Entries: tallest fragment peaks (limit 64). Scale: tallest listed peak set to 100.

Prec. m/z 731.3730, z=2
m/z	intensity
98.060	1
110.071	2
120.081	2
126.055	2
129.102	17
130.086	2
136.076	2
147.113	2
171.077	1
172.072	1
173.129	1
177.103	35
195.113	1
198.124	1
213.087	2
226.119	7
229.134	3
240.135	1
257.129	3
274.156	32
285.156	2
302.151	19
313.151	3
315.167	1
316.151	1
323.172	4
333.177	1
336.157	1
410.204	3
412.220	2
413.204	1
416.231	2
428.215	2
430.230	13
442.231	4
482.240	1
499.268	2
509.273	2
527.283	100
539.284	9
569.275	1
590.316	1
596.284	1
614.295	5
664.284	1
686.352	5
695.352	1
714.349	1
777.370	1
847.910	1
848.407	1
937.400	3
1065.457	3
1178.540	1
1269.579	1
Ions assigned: nothing assigned
Top hit: no confident match

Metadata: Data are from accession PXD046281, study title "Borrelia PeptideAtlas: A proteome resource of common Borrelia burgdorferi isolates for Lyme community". Organism of origin: Borreliella burgdorferi.